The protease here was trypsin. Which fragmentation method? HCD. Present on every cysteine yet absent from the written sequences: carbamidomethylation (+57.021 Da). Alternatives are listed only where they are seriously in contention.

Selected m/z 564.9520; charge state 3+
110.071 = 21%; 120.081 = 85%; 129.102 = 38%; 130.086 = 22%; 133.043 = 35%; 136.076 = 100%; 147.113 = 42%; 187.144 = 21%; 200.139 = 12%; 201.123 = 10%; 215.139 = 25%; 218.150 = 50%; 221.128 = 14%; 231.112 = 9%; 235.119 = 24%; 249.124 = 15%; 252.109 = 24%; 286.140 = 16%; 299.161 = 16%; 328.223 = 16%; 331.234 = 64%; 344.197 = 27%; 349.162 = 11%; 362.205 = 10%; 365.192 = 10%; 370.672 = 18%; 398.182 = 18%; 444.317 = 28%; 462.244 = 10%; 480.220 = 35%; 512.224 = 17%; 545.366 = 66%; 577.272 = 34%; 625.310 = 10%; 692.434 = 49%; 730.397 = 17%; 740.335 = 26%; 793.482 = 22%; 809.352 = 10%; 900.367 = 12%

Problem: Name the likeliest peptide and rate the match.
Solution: YPHNLDCTFTILAK (99%)

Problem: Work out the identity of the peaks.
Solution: 110.071: immonium H, 120.081: immonium F, 129.102: y1-18, 130.086: y1-17, 133.043: immonium C(cam), 136.076: immonium Y, 147.113: y1, 187.144: internal TI-28, 200.139: y2-18, 201.123: y2-17, 215.139: internal TI, 218.150: y2, 221.128: internal TF-28, 231.112: internal TF-18, 235.119: internal PH, 249.124: internal TF, 252.109: internal HN, 328.223: internal TIL, 331.234: y3, 344.197: internal FTI-18, 349.162: internal PHN, 362.205: internal FTI, 365.192: internal HNL, 370.672: b6^2, 398.182: b3, 444.317: y4, 462.244: internal PHNL, 480.220: internal HNLD, 512.224: b4, 545.366: y5, 577.272: internal PHNLD, 625.310: b5, 692.434: y6, 740.335: b6, 793.482: y7, 900.367: b7

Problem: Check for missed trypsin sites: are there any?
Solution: No, none.

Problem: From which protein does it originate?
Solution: Neuropilin-2 (NRP2, O60462), residues 169 to 182.